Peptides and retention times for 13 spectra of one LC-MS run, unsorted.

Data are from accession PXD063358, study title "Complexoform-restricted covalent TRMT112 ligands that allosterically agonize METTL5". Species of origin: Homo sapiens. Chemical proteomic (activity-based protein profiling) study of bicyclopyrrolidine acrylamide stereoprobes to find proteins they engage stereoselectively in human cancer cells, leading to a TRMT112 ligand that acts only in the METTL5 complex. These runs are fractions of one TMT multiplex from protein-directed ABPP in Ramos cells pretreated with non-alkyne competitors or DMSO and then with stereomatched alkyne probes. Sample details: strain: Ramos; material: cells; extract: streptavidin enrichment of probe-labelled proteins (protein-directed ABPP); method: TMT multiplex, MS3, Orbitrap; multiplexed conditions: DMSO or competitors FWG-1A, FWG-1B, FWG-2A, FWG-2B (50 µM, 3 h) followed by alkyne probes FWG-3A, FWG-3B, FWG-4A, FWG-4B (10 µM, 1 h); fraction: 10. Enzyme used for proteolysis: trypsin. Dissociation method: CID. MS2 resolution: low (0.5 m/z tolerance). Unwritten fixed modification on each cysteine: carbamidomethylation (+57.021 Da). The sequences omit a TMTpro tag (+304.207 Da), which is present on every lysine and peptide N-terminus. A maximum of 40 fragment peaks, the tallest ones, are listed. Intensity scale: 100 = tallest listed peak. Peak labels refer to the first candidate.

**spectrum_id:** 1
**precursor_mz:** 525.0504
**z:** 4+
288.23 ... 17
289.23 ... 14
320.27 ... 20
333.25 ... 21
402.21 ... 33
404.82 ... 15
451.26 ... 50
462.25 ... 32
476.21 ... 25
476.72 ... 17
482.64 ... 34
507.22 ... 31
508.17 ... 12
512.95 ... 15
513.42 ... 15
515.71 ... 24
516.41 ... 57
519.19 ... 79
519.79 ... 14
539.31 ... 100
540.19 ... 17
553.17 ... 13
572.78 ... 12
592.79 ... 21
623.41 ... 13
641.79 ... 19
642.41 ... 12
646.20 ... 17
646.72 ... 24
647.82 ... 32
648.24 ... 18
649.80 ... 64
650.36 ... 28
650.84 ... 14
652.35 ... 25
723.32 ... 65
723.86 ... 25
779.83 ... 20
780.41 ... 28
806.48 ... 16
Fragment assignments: y3+ = 402.21, b2++ = 404.82, b3++ = 462.25, b4++ = 519.19, y4+ = 539.31, y4+ iso1 = 540.19, b5++ = 592.79, b6++ = 649.80, y5+ = 652.35, b7++ = 723.32, b8++ = 779.83
Possible peptides:
1. AKDNFNFLHLNR: 0.99
Elution time: 60.7 minutes

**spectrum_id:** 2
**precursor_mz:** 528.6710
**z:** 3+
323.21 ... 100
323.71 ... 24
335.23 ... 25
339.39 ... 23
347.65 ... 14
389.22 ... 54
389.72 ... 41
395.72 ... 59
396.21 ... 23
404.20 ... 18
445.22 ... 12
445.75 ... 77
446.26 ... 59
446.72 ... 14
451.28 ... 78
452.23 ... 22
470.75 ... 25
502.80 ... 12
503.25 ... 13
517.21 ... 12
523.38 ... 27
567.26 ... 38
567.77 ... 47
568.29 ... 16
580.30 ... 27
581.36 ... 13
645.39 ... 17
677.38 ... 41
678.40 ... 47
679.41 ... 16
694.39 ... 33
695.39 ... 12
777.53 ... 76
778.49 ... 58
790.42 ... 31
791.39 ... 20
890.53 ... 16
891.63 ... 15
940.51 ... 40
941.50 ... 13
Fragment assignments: y3++ = 347.65, b4++ = 389.22, y4++ = 404.20, b5++ = 445.75, y1+ = 451.28, b6++ = 503.25, b7++ = 567.77, y2+ = 580.30, y2+ iso1 = 581.36, b3+ = 678.40, b3+ iso1 = 679.41, y3+ = 694.39, y3+ iso1 = 695.39, b4+ = 777.53, b5+ = 890.53
Possible peptides:
1. FILVLNEK: 0.99
Elution time: 108.7 minutes

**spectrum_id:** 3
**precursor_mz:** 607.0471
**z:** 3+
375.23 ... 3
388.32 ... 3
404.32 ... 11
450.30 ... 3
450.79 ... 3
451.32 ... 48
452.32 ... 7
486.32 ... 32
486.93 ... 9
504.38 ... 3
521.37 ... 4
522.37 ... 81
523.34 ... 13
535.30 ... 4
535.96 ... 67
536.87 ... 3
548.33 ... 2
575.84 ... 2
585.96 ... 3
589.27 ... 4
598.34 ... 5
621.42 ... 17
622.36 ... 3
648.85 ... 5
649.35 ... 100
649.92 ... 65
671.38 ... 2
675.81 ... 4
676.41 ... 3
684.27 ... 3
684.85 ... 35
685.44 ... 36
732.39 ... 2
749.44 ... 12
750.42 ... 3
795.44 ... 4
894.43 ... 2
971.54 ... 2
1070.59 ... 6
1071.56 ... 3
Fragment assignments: y4++ = 375.23, b1+ = 404.32, b6++ = 450.79, y1+ = 451.32, y1+ iso1 = 452.32, b7++ = 486.32, y2-H2O+ = 504.38, y2+ = 522.37, y2+ iso1 = 523.34, b8++ = 535.96, y3+ = 621.42, b10++ = 649.35, b4+ = 671.38, b11++ = 684.85, y4+ = 749.44, y4+ iso1 = 750.42, b7+ = 971.54, b8+ = 1070.59, b8+ iso1 = 1071.56
Possible peptides:
1. VPGLTQAVQVAK: 0.99
Elution time: 84.5 minutes

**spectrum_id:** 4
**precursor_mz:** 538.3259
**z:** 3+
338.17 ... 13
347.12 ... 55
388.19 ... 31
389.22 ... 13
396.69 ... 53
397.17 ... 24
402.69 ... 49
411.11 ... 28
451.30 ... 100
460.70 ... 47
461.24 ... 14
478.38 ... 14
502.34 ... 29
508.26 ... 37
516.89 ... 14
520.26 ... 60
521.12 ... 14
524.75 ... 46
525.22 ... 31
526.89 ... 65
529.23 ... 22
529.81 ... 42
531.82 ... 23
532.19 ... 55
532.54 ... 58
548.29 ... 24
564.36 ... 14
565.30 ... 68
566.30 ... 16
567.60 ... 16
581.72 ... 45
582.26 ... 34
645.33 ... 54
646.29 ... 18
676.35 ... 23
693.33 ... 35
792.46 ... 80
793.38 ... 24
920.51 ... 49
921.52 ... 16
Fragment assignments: y3++ = 347.12, b4++ = 396.69, y4++ = 411.11, y1+ = 451.30, b5++ = 460.70, b6++ = 524.75, precursor-H2O+++ = 532.54, y2-NH3+ = 548.29, y2+ = 565.30, y2+ iso1 = 566.30, b7++ = 581.72, b3+ = 645.33, b3+ iso1 = 646.29, y3-NH3+ = 676.35, y3+ = 693.33, b4+ = 792.46, b4+ iso1 = 793.38, b5+ = 920.51, b5+ iso1 = 921.52
Possible peptides:
1. INLFQQNK: 0.99
Elution time: 73.5 minutes

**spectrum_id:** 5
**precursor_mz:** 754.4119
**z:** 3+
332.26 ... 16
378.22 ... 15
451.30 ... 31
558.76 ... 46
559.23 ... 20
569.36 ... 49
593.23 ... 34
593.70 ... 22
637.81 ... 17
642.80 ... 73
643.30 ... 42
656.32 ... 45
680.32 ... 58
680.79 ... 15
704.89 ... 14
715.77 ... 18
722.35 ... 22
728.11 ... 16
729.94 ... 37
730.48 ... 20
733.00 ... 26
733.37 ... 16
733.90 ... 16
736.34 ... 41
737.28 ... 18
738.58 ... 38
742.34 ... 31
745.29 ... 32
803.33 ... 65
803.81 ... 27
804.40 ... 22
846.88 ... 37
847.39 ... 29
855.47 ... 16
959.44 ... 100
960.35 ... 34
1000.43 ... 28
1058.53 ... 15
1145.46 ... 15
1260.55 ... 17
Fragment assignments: b4++ = 378.22, b7++ = 558.76, y5+ = 569.36, b9-H2O++ = 642.80, y6+ = 656.32, y13++ or b10++ = 680.32, b11++ = 729.94, y7+ = 803.33, b12++ = 803.81, b13++ = 846.88, y9+ = 959.44, y9+ iso1 = 960.35, b16++ = 1000.43, y10+ = 1058.53, y11+ = 1145.46, y12+ = 1260.55
Possible peptides:
1. LLHSFVDSVGVM(+15.99)SPPLSR: 0.99
Elution time: 95.1 minutes

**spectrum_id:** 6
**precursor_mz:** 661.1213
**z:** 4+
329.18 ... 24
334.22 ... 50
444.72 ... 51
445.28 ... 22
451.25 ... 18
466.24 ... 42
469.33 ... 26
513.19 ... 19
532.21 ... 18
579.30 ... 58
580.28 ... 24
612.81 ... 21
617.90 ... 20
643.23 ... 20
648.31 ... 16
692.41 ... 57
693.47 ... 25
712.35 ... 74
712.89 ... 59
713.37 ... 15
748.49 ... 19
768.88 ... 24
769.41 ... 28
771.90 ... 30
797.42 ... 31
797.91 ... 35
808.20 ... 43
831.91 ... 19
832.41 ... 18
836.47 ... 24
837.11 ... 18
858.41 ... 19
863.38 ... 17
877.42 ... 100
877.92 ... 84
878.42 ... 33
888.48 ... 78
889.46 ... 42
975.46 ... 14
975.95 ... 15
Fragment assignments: y3+ = 329.18, y8++ or b6++ = 444.72, y4+ = 466.24, b7++ = 513.19, y5+ = 579.30, y5+ iso1 = 580.28, b9++ = 612.81, b10++ = 648.31, y6+ = 692.41, y6+ iso1 = 693.47, b11++ = 712.35, b12++ = 769.41, b19+++ = 771.90, b13++ = 797.91, y16++ or b14++ = 877.42, y8+ or b6+ = 888.48, b16++ = 975.95
Possible peptides:
1. VLQATAHAQAQLGCPVIIHPGR: 0.99
Elution time: 66.5 minutes

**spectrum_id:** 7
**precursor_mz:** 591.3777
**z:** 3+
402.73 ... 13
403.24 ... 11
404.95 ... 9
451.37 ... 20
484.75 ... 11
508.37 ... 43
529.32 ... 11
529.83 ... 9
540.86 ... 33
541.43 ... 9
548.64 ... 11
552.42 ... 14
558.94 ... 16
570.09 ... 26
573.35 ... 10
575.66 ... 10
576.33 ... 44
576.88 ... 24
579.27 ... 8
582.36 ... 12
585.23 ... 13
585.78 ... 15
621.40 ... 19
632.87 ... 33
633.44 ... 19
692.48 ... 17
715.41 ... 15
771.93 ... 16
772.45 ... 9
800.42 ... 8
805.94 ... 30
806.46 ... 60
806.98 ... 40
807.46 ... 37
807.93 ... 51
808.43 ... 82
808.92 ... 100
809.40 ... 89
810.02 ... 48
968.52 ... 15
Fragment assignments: b2++ = 404.95, y1+ = 451.37, y2+ = 508.37, b5++ = 540.86, b6++ = 576.33, y3+ = 621.40, b7++ = 632.87, y4+ = 692.48, b2+ = 808.43
Possible peptides:
1. KASGQAIGK: 0.99
Elution time: 24.2 minutes

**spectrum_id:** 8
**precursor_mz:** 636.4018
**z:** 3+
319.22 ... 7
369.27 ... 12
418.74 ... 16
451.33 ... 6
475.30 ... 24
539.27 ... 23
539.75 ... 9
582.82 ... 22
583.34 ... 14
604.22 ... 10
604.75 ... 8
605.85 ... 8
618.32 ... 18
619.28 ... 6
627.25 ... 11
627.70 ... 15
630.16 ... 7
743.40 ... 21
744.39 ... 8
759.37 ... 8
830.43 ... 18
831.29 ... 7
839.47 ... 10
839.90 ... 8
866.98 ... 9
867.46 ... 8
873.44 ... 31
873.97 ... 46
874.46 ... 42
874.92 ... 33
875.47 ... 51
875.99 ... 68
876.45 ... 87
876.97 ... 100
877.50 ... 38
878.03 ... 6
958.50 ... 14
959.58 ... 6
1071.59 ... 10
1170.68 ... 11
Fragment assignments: b1++ = 369.27, b2++ = 418.74, b3++ = 475.30, b4++ = 539.27, b5++ = 582.82, y7+ = 743.40, y7+ iso1 = 744.39, y8+ = 830.43, y8+ iso1 = 831.29, b11++ = 866.98, y9+ = 958.50, y9+ iso1 = 959.58, y10+ = 1071.59, y11+ = 1170.68
Possible peptides:
1. KVLQSPATTVVR: 0.99
Elution time: 41.6 minutes

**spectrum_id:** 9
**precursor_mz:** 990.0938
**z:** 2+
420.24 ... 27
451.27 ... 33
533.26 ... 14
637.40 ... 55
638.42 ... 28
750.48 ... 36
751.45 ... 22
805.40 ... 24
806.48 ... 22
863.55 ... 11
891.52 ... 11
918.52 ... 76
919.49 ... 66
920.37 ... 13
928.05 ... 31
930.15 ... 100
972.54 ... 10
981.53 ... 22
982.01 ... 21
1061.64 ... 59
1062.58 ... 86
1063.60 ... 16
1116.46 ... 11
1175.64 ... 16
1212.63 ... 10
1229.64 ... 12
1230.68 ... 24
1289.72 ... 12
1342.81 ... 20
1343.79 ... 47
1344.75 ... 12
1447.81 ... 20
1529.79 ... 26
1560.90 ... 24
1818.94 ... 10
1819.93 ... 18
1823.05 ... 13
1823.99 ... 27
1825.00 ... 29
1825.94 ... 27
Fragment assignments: b1+ = 420.24, y1+ = 451.27, b2+ = 533.26, y2+ = 637.40, y2+ iso1 = 638.42, y3+ = 750.48, y3+ iso1 = 751.45, b5+ = 805.40, y4+ = 863.55, b6+ = 918.52, y6+ = 1061.64, b9-NH3+ = 1212.63, b9+ = 1229.64, b10+ = 1342.81
Possible peptides:
1. DIGTNLPTLLWK: 0.99
Elution time: 127.3 minutes

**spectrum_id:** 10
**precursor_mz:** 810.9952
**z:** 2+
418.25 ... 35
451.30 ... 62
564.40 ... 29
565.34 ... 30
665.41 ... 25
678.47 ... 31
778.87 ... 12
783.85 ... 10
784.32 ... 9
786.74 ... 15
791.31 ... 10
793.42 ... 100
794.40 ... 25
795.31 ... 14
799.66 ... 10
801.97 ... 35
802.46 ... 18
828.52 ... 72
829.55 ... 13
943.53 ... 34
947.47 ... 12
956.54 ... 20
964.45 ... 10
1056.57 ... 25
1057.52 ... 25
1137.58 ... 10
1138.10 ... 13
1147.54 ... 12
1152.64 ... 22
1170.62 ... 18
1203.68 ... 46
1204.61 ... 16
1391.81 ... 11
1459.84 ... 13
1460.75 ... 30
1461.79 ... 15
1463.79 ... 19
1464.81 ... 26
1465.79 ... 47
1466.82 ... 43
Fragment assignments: b1+ = 418.25, y1+ = 451.30, y2+ = 564.40, b2+ = 565.34, y3+ = 665.41, b3+ = 678.47, b4+ = 793.42, b4+ iso1 = 794.40, precursor-H2O++ = 801.97, y4+ = 828.52, y4+ iso1 = 829.55, y5+ = 943.53, b5+ = 956.54, y6+ = 1056.57, b7-H2O+ = 1152.64, b7+ = 1170.62, y7+ = 1203.68, y7+ iso1 = 1204.61
Possible peptides:
1. LFLDYTIK: 0.99
Elution time: 111.6 minutes

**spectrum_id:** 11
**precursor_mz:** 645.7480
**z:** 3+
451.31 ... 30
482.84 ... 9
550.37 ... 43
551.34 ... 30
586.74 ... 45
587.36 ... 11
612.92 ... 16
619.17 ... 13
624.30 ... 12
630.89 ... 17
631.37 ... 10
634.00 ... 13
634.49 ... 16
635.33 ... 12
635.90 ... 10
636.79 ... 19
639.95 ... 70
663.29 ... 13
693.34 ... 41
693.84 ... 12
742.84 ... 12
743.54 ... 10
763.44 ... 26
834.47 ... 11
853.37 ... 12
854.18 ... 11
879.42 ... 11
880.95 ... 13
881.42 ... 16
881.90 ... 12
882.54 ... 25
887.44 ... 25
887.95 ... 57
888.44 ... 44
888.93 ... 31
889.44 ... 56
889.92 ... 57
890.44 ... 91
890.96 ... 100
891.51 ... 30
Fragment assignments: y1+ = 451.31, b3++ = 482.84, y2+ = 550.37, b5++ = 586.74, y3-H2O+ = 631.37, precursor-H2O+++ = 639.95, b7++ = 693.34, b8++ = 742.84, y4+ = 763.44, y5+ = 834.47
Possible peptides:
1. KLNHANVVK: 0.98
Elution time: 24.6 minutes

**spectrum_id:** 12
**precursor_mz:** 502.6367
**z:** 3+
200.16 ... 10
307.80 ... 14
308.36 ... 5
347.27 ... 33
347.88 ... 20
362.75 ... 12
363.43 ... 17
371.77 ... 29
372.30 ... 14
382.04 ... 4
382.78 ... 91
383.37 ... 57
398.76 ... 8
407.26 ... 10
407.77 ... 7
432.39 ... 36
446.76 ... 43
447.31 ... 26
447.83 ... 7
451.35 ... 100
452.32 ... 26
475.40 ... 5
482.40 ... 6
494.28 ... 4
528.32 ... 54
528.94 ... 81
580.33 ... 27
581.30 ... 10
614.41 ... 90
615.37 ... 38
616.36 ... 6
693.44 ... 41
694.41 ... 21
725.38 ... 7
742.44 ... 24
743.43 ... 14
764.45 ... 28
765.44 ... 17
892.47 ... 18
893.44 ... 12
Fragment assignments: y2++ = 307.80, b3++ = 347.27, y3++ = 371.77, b4++ = 382.78, y4++ = 407.26, b5++ = 446.76, y1+ = 451.35, b2+ = 580.33, b2+ iso1 = 581.30, y2+ = 614.41, y2+ iso1 = 615.37, b3+ = 693.44, b3+ iso1 = 694.41, y3-NH3+ = 725.38, y3+ = 742.44, y3+ iso1 = 743.43, b4+ = 764.45, b4+ iso1 = 765.44, b5+ = 892.47, b5+ iso1 = 893.44
Possible peptides:
1. FQIAQYK: 0.99
Elution time: 68.5 minutes

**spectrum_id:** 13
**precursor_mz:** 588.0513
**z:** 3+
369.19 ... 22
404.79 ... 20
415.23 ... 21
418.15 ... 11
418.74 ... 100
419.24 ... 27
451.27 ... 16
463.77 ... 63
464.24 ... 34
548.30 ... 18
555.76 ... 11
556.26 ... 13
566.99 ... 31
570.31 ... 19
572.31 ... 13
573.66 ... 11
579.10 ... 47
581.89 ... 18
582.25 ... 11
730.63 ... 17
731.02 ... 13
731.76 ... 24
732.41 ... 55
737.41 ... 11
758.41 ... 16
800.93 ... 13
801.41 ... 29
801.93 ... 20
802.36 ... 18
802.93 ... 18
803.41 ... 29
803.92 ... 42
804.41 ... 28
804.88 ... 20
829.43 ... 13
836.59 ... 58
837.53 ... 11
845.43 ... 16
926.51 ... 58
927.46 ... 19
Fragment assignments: b1++ = 369.19, y5++ = 415.23, b2++ = 418.74, y1+ = 451.27, y6++ = 463.77, y2+ = 548.30, precursor-H2O+++ = 582.25, y4+ = 732.41, b1+ = 737.41, y5+ = 829.43, b2+ = 836.59, b2+ iso1 = 837.53, y6+ = 926.51, y6+ iso1 = 927.46
Possible peptides:
1. KVPPPSPK: 0.99
Elution time: 29.6 minutes